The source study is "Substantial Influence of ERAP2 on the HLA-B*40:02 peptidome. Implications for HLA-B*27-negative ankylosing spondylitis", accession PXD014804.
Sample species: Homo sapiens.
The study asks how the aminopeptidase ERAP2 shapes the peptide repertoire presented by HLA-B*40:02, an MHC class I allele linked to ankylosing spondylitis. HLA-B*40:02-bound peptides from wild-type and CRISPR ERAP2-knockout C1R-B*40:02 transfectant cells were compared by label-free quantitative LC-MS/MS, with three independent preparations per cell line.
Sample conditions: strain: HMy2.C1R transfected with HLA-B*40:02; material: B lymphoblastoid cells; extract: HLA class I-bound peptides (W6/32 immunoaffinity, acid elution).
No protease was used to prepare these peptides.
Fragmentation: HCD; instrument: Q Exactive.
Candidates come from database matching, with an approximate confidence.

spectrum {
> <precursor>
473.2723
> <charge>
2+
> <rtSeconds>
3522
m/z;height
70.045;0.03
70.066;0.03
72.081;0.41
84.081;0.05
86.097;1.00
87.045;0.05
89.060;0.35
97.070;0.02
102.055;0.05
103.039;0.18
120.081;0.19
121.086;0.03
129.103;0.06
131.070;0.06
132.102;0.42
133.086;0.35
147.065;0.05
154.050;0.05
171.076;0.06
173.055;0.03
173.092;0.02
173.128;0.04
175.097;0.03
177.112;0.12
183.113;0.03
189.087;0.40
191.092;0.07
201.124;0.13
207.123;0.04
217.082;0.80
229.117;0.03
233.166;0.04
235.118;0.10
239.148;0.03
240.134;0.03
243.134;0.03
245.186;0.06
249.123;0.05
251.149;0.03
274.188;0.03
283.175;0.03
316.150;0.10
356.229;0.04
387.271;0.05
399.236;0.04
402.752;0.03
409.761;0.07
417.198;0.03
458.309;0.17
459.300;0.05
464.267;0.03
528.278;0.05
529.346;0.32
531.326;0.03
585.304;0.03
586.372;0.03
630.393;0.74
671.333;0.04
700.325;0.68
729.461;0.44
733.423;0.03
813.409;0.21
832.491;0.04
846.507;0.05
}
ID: SEVTAALRV (0.99)
Intensity explained: 54%
Bond coverage: 6 of 8
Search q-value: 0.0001
Protein: Elongation factor 2 (EEF2, P13639)
Residues: 113-121
Precursor neutral mass: 944.530 Da
Order not shown by the fragments: S1-E2, R8-V9
Peak annotations: 86.097 = Imm-L/I | 217.082 = b_2 | 630.393 = y_6 | 729.461 = y_7 | 72.081 = Imm-V | 189.087 = a_2 | 529.346 = y_5 | 458.309 = y_4 | 201.124 = VT internal | 316.150 = b_3 | 387.271 = y_3 | 102.055 = Imm-E | 173.128 = VT-CO internal | 356.229 = y_7-H2O++ | 417.198 = b_4 | 274.188 = y_2 | 229.117 = EV internal | 183.113 = VT-H2O internal | 464.267 = prec-H2O++ | 173.092 = TA internal